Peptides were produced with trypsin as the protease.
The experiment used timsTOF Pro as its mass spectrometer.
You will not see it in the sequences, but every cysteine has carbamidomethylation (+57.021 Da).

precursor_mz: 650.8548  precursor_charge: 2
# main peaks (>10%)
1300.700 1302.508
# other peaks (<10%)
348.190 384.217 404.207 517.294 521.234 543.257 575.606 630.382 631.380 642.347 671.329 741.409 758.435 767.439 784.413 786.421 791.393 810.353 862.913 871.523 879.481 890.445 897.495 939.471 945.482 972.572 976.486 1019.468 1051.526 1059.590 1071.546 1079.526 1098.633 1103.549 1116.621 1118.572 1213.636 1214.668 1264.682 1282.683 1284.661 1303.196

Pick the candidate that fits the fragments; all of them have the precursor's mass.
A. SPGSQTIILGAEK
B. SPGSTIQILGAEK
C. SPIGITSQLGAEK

Answer: B (SPGSTIQILGAEK). How many b and y ions match? 9 for A, 11 for B and 5 for C.

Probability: 0.99
Peak annotations:
| m/z | ion |
|---|---|
| 1300.700 | p |
| 972.572 | y9 |
| 758.435 | y7 |
| 1116.621 | y11 |
| 871.523 | y8 |
| 1059.590 | y10 |
| 517.294 | y5 |
| 897.495 | b9 |
| 404.207 | y4 |
| 741.409 | y7-NH3 |
| 671.329 | b7 |
| 642.347 | p-NH3++ |
| 879.481 | b9-H2O |
| 630.382 | y6 |
| 784.413 | b8 |